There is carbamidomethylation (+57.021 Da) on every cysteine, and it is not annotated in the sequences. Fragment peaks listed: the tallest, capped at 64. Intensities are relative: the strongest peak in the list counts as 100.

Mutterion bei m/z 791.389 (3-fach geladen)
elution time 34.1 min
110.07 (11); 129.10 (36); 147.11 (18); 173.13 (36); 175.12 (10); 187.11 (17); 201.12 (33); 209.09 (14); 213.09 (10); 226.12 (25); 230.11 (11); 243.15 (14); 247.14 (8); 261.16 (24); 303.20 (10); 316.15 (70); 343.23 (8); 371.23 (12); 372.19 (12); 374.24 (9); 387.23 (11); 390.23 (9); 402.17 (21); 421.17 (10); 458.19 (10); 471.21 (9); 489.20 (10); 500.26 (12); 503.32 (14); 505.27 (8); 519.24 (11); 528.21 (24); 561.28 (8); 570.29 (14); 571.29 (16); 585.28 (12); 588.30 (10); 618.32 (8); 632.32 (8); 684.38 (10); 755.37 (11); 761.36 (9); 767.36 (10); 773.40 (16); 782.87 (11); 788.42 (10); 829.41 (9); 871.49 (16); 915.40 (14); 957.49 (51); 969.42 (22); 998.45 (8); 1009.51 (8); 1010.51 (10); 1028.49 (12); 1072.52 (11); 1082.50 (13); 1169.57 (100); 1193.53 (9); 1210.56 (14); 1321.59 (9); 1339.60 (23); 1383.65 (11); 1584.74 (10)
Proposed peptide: KTFPTVNPSTGDVICHVAEGDK
Conf.: 90%
Formula: C102H162N28O35S; Matched intensity: 14%; Bonds covered: 7 of 21; Source protein: Aldehyde dehydrogenase, mitochondrial (ALDH2, P20000); Observed mass: 2371.145 Da; Order taken from the database: K1-N7, P8-V13, A18-D21
Explained peaks:
110.07: imm. H
129.10: y1-H2O
147.11: y1
519.24: y5
618.32: y6
755.37: y7
788.42: b7
915.40: y8
1028.49: y9
1584.74: y15

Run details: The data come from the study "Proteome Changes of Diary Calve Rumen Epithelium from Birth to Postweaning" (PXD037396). Biological source: Bos taurus. Conditions of this sample: strain: Holstein; material: rumen epithelium. Proteolysis: trypsin. Instrument used: Q Exactive HF. Fragmentation used: HCD.